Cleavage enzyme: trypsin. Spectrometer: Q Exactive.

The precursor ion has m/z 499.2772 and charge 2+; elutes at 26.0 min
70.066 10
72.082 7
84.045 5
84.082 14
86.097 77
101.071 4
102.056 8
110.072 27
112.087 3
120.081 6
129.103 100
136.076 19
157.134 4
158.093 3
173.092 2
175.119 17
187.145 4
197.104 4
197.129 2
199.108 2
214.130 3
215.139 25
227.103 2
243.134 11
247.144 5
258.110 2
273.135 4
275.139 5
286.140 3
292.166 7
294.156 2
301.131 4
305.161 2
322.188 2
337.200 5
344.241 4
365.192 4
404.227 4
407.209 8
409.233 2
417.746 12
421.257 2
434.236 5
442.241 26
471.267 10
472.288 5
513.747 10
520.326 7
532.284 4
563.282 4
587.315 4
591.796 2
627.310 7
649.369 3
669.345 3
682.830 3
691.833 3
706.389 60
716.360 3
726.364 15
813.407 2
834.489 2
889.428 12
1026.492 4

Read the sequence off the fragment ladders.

For the precursor at m/z 499.2772 in charge state 2+, the neutral mass is 996.540 Da.

With water plus a proton (19.018) as the starting point, the y ladder from the C-terminus reads:
y1 175.119: +156.101 = R
y2 322.188: +147.069 = F
y3 421.257: +99.069 = V
y4 520.326: +99.069 = V
y5 649.369: +129.043 = E
y6 706.389: +57.020 = G
y7 834.489: +128.100 = K
MH+ - last y ion: 163.06 = Y

For the matched peptide, YKGEVVFR, the calculated mass is 996.539 Da.

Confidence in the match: 99%
What each peak is:
| m/z | ion |
|---|---|
| 72.082 | Imm-V |
| 84.045 | Imm-E-H2O |
| 84.082 | Imm-K-NH3 |
| 102.056 | Imm-E |
| 112.087 | Imm-R-NH3 |
| 120.081 | Imm-F |
| 136.076 | Imm-Y |
| 158.093 | y1-NH3 |
| 175.119 | y1 |
| 275.139 | b2-NH3 |
| 286.140 | GEV internal |
| 292.166 | b2 |
| 305.161 | y2-NH3 |
| 322.188 | y2 |
| 404.227 | y3-NH3 |
| 409.233 | y7-NH3^2+ |
| 417.746 | y7^2+ |
| 421.257 | y3 |
| 520.326 | y4 |
| 649.369 | y5 |
| 706.389 | y6 |
| 834.489 | y7 |